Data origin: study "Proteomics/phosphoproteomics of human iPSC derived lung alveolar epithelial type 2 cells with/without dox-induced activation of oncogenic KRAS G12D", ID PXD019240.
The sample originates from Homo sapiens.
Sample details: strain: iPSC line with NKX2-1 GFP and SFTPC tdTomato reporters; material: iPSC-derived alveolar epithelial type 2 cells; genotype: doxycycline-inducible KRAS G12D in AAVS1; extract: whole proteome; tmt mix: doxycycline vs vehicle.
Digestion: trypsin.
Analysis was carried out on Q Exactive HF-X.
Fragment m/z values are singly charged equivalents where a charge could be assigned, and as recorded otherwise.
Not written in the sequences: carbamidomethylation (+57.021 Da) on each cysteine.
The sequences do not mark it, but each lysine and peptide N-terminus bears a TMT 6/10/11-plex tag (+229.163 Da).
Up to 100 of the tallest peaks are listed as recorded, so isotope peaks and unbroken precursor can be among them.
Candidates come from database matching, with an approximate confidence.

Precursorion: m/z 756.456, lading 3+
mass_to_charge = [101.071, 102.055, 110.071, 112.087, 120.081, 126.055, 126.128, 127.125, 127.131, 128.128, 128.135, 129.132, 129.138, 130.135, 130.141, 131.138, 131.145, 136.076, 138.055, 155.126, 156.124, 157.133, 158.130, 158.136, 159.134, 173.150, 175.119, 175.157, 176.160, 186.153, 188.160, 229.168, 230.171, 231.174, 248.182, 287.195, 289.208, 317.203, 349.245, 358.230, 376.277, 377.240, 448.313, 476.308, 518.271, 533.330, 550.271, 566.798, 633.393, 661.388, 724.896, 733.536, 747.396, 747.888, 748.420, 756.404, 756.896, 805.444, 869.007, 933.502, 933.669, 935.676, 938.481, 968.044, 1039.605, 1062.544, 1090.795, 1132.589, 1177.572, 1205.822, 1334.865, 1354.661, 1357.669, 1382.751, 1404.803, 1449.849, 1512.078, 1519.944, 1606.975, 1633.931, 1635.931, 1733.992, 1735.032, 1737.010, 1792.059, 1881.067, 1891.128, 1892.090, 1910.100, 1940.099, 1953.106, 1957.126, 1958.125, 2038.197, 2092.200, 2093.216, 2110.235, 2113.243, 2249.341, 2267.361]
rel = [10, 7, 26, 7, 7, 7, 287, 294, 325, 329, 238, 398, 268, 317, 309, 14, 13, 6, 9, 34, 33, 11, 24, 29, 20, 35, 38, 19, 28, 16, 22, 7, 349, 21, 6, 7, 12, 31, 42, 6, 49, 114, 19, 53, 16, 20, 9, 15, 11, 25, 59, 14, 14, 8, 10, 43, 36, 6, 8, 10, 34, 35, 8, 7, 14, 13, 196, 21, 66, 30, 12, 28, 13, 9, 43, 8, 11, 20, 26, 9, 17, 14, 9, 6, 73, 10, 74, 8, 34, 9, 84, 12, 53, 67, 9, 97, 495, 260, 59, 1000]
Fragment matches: 376.277 is y1, 733.536 is y2, 1090.795 is y3, 1205.822 is y4, 1334.865 is y5, 1519.944 is y7, 1606.975 is y8, 1735.032 is y9, 1792.059 is y10, 1891.128 is y11, 377.240 is b1, 476.308 is b2, 533.330 is b3, 661.388 is b4, 748.420 is b5, 805.444 is b6, 933.502 is b7, 1062.544 is b8, 1177.572 is b9, 1892.090 is b11, 349.245 is a1, 448.313 is a2, 633.393 is a4, 2267.361 is parent, 101.071 is immonium Q, 102.055 is immonium E, 120.081 is immonium F, 230.171 is tag ion, 126.128 is tag reporter, 127.125 is tag reporter, 127.131 is tag reporter, 128.128 is tag reporter, 128.135 is tag reporter, 129.132 is tag reporter, 129.138 is tag reporter, 130.135 is tag reporter, 130.141 is tag reporter, 131.138 is tag reporter, 131.145 is tag reporter, 231.174 is tag ion isotope
Rank 1: FVGQSGQEDKKK (prob. 99%)
PTMs: only the fixed ones
Molecular formula: C90[13C]16H175N21[15N]4O28
Calculated monoisotopic mass: 2266.3457 Da
Intensity explained: 71%
Bonds covered: 11 of 11
From protein: ATP-dependent RNA helicase DDX54 (DDX54, Q8TDD1)
Organism: Homo sapiens
Order not fixed by the main ion series: none